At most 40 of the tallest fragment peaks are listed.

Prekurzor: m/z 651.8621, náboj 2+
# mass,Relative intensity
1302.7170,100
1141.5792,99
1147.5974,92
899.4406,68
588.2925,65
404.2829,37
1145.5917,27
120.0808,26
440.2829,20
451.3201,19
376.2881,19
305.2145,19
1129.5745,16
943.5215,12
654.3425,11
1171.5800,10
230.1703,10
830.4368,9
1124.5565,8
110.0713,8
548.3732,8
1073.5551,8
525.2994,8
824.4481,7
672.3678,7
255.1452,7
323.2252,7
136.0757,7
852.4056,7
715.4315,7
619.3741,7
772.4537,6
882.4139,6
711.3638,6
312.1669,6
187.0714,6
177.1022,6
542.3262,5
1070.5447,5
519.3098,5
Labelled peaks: y6 at 588.2925, y9 at 899.4406, b1 at 404.2829, b4 at 715.4315, b5 at 772.4537, y2-NH3 at 255.1452, y3-NH3 at 312.1669, y9-NH3 at 882.4139, a1 at 376.2881, precursor at 1302.7170, cleaved tag at 305.2145
Candidate sequences:
#1 [+304.2071]-VPVDGMAGPR (0.65)
#2 something else (0.35)
Precursor neutral mass: 1301.710 Da

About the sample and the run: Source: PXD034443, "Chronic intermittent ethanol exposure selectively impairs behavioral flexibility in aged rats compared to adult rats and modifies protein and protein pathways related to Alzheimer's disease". Sample origin: Rattus norvegicus. Conditions of this sample: material: hippocampus; time: young adult (8 weeks old at start); tmt mix: ethanol gavage and water gavage rats; fraction: 1. Cleaved with trypsin. Source instrument: Q Exactive HF.